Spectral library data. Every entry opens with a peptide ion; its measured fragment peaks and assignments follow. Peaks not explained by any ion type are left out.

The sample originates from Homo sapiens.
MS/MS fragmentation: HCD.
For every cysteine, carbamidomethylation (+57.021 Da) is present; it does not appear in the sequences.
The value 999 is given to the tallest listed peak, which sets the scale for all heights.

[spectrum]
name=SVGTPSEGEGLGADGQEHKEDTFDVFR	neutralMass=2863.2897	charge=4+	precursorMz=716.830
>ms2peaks
129.102   429 <VG-CO internal>
157.097   156 <VG internal>
159.077   163 <GT internal>
159.113   999 <a2>
175.119   334 <y1>
187.107   245 <b2>
244.129   266 <b3>
300.155   131 <EGL internal>
421.256   137 <y3>
784.399   135 <y6>
804.376   229 <y13 2+>
840.718   168 <y23 3+>
861.892   212 <y14 2+>
899.424   169 <y7>
901.399   163 <b10>
925.923   226 <y16 2+>
926.418   369 <y26 3+>
1010.971   128 <y18 2+>
1011.474   194 <y18 2+ 13C>
1028.469   163 <y8>
1156.563   231 <y9>
Confidence: firm, 99%

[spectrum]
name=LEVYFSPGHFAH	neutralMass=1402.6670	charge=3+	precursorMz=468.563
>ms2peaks
102.055   122 <Imm-E>
110.072   242 <Imm-H>
120.081   479 <Imm-F>
136.076   999 <Imm-Y>
155.082   83 <PG internal>
156.077   262 <y1>
201.123   184 <EV-CO internal>
207.113   108 <FS-CO internal>
215.139   744 <a2>
227.114   88 <y2>
229.118   86 <EV internal>
235.108   94 <FS internal>
235.144   438 <VY-CO internal>
243.134   674 <b2>
256.124   61 <y4 2+>
263.139   234 <VY internal>
283.144   324 <YF-CO internal>
292.142   62 <PGH internal>
311.139   146 <YF internal>
333.161   337 <y6 2+>
374.183   101 <y3>
376.677   202 <y7 2+>
439.209   105 <PGHF internal>
510.246   195 <PGHFA internal>
568.262   124 <y5>
665.316   568 <y6>
752.348   329 <y7>
899.415   207 <y8>
1062.478   96 <y9>
Confidence: firm, 99%

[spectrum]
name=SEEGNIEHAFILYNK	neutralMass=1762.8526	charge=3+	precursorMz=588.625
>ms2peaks
110.072   86 <Imm-H>
120.081   71 <Imm-F>
129.103   335 <y1-H2O>
130.087   56 <y1-NH3>
136.076   204 <Imm-Y>
147.113   112 <y1>
189.087   999 <a2>
217.082   578 <b2>
244.129   95 <y2-NH3>
261.156   278 <y2>
283.103   71 <EGN-H2O internal>
301.114   117 <EGN internal>
424.220   250 <y3>
503.280   100 <y8 2+>
537.302   199 <y4>
650.388   91 <y5>
709.875   211 <y12 2+>
765.391   165 <y13-H2O 2+>
774.398   338 <y13 2+>
797.459   137 <y6>
868.495   156 <y7>
1005.551   150 <y8>
1134.594   94 <y9>
Confidence: firm, 99%

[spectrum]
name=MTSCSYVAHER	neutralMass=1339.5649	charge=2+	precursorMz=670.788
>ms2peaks
104.054   188 <Imm-M>
110.072   118 <Imm-H>
133.044   151 <Imm-C(cam)>
175.120   448 <y1>
205.101   582 <a2>
215.086   110 <b2-H2O>
220.075   125 <SC-CO internal>
233.097   407 <b2>
248.071   113 <SC internal>
302.119   105 <b3-H2O>
304.159   124 <y2>
441.223   369 <y3>
511.233   90 <y8 2+>
512.261   796 <y4>
554.745   426 <y9 2+>
605.264   168 <y10 2+>
611.323   559 <y5>
774.393   394 <y6>
861.419   999 <y7>
1021.440   468 <y8>
1108.493   919 <y9>
1209.512   157 <y10>
Confidence: firm, 99%